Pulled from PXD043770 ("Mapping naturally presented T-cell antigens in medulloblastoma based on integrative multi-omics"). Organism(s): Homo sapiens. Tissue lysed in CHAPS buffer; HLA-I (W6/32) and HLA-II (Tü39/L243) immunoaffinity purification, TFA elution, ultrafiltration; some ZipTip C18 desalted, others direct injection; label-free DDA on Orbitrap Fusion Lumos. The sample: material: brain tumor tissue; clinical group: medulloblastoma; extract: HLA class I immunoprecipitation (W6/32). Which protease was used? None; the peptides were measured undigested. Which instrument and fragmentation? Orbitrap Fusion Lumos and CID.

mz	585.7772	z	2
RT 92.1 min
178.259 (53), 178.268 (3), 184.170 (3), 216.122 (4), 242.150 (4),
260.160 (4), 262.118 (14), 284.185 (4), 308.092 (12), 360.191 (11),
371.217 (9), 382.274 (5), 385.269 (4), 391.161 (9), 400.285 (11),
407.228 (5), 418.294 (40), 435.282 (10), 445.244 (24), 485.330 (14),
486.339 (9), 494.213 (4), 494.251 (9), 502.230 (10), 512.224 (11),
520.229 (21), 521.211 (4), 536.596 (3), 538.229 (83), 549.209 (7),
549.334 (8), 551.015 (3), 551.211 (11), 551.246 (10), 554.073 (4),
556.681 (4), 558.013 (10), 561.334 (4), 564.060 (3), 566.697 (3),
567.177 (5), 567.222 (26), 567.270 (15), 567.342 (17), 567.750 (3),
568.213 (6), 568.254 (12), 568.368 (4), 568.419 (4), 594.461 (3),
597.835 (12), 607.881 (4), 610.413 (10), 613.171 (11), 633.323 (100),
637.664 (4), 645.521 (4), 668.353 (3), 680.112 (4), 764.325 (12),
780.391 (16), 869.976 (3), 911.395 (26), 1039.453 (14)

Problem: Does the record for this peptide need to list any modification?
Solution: No.

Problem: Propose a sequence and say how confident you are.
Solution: NFEFPEFQL
Match probability: 99%

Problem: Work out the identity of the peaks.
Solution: 242.150 (y2-H2O), 260.160 (y2), 262.118 (b2), 391.161 (b3), 407.228 (y3), 502.230 (internal-PEFQ), 538.229 (b4), 633.323 (y5), 764.325 (b6), 780.391 (y6), 911.395 (b7), 1039.453 (b8)

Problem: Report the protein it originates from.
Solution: Small ribosomal subunit protein eS7 (RPS7, P62081), residues 186 to 194.

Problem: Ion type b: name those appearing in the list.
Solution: b2, b3, b4, b6, b7 and b8.

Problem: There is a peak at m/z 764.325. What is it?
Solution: m/z 764.325, ion b6, the first 6 residues (NFEFPE), charge 1+.